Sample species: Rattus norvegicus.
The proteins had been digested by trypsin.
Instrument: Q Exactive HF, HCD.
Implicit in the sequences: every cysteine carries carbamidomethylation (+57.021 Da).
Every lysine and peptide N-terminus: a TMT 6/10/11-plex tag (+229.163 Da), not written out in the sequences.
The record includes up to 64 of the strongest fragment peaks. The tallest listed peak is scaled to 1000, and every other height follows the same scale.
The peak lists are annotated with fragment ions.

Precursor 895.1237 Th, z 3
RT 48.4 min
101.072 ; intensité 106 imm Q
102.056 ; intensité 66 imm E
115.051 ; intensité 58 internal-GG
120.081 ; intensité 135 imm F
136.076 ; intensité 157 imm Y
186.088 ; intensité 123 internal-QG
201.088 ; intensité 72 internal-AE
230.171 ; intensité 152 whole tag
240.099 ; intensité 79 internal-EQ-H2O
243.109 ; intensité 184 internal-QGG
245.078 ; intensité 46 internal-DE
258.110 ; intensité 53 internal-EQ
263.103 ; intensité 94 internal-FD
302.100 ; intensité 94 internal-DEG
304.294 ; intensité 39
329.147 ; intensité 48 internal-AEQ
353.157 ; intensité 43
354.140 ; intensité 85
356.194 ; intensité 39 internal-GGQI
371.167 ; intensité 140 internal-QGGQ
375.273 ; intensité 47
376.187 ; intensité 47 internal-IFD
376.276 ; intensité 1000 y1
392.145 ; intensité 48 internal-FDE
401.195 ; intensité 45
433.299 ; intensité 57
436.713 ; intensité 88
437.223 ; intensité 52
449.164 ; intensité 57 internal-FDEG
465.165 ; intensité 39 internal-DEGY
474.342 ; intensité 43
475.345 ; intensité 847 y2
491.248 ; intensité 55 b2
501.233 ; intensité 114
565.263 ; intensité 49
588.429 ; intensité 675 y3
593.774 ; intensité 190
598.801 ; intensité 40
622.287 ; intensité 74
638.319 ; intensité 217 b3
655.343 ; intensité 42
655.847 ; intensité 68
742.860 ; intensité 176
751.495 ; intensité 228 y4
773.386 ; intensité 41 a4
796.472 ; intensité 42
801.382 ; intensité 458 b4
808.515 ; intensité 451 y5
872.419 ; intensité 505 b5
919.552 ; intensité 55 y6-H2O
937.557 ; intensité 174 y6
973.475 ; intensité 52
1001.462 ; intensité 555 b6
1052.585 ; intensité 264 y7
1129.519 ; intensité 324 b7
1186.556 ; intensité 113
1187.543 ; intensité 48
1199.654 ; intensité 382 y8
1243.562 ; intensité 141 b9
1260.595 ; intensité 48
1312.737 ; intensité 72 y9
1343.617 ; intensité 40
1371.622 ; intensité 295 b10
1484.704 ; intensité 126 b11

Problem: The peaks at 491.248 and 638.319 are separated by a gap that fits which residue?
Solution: Observed 147.071, residue mass 147.068, matched to phenylalanine (F).

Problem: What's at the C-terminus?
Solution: Lysine, symbol K.

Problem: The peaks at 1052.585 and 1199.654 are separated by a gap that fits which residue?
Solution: Observed difference: 147.069. Matching residue: phenylalanine (F). Residue mass: 147.068.

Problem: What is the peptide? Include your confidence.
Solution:
  TCFYAEQGGQIFDEGYLVK (confidence 99%)